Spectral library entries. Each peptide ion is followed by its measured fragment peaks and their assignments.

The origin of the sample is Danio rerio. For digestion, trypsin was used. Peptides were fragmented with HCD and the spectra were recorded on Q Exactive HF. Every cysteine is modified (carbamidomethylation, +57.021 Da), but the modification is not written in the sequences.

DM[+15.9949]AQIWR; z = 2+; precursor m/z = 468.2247
141.102 21
147.113 10
158.093 6 y1-17
169.097 17
170.997 5
171.077 6
175.119 22 y1
182.045 34
199.071 16 b2-64
213.033 13
215.938 100
219.951 7
226.156 29
246.044 8
263.070 17 b2
304.004 13
313.187 6 int. AQI
327.420 6
361.199 14 y2
370.971 6
396.109 7
400.724 24
432.725 69
459.751 6
474.283 15 y3
549.312 19
602.342 22 y4
632.352 17
663.379 6
673.377 65 y5
680.398 12
681.404 38
696.347 19
703.388 38
704.400 8
714.810 6
767.391 37
768.380 8
773.316 7
Confidence: high